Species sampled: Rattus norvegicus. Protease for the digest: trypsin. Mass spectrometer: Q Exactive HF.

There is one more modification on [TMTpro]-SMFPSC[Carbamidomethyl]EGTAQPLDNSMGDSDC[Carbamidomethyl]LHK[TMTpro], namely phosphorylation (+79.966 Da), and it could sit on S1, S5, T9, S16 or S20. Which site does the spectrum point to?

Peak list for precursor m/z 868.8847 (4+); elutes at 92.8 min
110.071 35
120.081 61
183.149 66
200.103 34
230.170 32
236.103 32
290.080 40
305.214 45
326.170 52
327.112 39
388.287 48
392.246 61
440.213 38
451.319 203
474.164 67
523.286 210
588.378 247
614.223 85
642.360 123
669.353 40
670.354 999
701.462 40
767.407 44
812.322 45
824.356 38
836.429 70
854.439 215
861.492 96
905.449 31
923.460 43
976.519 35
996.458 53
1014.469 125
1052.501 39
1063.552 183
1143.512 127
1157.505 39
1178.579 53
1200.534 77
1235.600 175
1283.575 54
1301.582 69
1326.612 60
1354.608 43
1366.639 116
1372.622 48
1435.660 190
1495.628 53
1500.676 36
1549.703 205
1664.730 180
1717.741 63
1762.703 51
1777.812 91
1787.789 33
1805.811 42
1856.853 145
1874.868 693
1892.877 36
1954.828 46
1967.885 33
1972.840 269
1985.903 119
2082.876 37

Placement on S16 fits y(6) at 1063.552, y(8) at 1235.600 and y(9) at 1366.639; placement on S20 does not. S16, not T9, is consistent with b(9) at 1301.582, y(12) at 1762.703 and y(14) at 1972.840. With the modification on S16 there is a fit to b(5) at 854.439, b(7) at 1143.512 and y(14) at 1972.840; with it on S5 there is not. Assigned site S16: [TMTpro]-SMFPSC[Carbamidomethyl]EGTAQPLDNS[Phospho]MGDSDC[Carbamidomethyl]LHK[TMTpro].

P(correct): 0.99
Annotated peaks: 110.071 (H immonium), 120.081 (F immonium), 200.103 (internal AQ), 290.080 (internal C[Carbamidomethyl]E), 305.214 (whole tag), 326.170 (internal PLD), 392.246 (b(1)), 440.213 (internal PLDN), 451.319 (y(1)), 474.164 (internal PSC[Carbamidomethyl]E), 523.286 (b(2)), 588.378 (y(2)), 642.360 (a(3)), 670.354 (b(3)), 701.462 (y(3)), 767.407 (b(4)), 836.429 (b(5)-H2O), 854.439 (b(5)), 861.492 (y(4)), 976.519 (y(5)), 996.458 (b(6)-H2O), 1014.469 (b(6)), 1063.552 (y(6)), 1143.512 (b(7)), 1178.579 (y(7)), 1200.534 (b(8)), 1235.600 (y(8)), 1283.575 (b(9)-H2O), 1301.582 (b(9)), 1354.608 (b(10)-H2O), 1366.639 (y(9)), 1372.622 (b(10)), 1435.660 (y(10)-H3PO4), 1500.676 (b(11)), 1549.703 (y(11)-H3PO4), 1664.730 (y(12)-H3PO4), 1762.703 (y(12)), 1777.812 (y(13)-H3PO4), 1874.868 (y(14)-H3PO4), 1954.828 (y(14)-H2O), 1972.840 (y(14)), 2082.876 (y(15)-H2O)